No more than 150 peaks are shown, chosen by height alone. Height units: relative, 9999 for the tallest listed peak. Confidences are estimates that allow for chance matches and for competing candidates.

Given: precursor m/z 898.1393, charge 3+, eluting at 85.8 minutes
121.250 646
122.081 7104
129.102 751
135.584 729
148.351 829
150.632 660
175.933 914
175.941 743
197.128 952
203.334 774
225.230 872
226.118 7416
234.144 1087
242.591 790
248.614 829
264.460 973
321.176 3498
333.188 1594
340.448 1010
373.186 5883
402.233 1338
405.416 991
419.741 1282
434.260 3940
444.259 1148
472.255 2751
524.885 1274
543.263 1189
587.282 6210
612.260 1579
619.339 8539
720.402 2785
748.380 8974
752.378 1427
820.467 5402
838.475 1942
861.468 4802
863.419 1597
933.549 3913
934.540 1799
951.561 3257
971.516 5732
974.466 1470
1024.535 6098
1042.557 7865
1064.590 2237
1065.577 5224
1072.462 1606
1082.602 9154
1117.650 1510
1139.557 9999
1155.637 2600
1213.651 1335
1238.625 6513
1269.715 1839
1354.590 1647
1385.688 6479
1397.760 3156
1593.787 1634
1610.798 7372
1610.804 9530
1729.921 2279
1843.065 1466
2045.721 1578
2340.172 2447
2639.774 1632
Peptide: QANKPVVTLMPQFVDYLEGQLSSK
Assignment confidence: 99%
Alternatives: n/a
Chemical formula: C121H194N30O37S
Theoretical neutral mass: 2691.3942 Da
Explained intensity: 64%
Backbone bonds with an ion: 13 of 23
Protein match: UPF0754 membrane protein SAV1846 (SAV1846, Q99T32)
Location: 276-299
Species: Staphylococcus aureus
Order not shown by the fragments: Q1-T8, P11-Q12, G19-Q20, S23-K24
Assignments: [(129.102, "y1-H2O"), (197.128, "int PV"), (226.118, "int PQ"), (234.144, "y2"), (321.176, "y3"), (373.186, "int PQF"), (419.741, "b8 2+"), (434.260, "y4"), (472.255, "int PQFV"), (587.282, "int PQFVD"), (619.339, "y6"), (720.402, "b7-NH3"), (748.380, "y7"), (820.467, "b8-H2O"), (838.475, "b8"), (861.468, "y8"), (933.549, "b9-H2O"), (934.540, "b9-NH3"), (951.561, "b9"), (1024.535, "y9"), (1064.590, "b10-H2O"), (1065.577, "b10-NH3"), (1082.602, "b10"), (1139.557, "y10"), (1238.625, "y11"), (1385.688, "y12"), (1593.787, "y14-NH3"), (1610.804, "y14")]

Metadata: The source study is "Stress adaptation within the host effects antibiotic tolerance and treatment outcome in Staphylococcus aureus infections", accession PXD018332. Derived from Staphylococcus aureus. Sample details: extract: insoluble protein fraction, trypsin digest. Digestion protease: trypsin. Data acquired on Q Exactive.